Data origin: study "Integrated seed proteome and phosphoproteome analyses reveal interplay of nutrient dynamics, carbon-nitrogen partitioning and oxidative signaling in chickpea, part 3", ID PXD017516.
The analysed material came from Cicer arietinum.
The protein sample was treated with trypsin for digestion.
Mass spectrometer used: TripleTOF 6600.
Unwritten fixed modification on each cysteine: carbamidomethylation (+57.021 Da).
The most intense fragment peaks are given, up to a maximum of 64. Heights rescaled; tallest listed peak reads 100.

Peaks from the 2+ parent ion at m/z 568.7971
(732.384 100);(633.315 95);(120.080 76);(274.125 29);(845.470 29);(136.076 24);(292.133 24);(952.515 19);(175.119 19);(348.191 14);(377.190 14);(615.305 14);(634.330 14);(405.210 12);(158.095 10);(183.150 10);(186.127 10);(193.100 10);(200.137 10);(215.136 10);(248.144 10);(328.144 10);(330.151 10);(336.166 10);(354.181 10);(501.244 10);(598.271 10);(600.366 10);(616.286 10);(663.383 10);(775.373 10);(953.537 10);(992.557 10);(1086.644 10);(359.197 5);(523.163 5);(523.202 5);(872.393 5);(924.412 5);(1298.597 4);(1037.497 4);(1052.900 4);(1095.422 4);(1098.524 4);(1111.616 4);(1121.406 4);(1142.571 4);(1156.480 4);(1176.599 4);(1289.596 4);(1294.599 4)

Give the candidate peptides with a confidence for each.
GSFLVQQAMR
Posterior probability: 99%
Next best: -

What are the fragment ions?
y1 = 175.12 | y3 = 377.19 | y5 = 633.32 | y6 = 732.38 | y7 = 845.47 | b3 = 292.13 | b4 = 405.21 | y1-NH3 = 158.10 | y5-NH3 = 616.29 | b6-NH3 = 615.31 | int(SFL) = 348.19 | F immonium = 120.08

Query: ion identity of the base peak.
Identity of m/z 732.384: y6 - the last 6 residues (VQQAMR), charge 1+.

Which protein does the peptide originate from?
Protein NCA1 (LOC101498396, A0A1S2Z7N6), residues 156 to 165.

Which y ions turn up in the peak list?
y1, y3, y5, y6 and y7.

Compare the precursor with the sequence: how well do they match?
Theory gives m/z 568.7977; the error is then -1.0 ppm.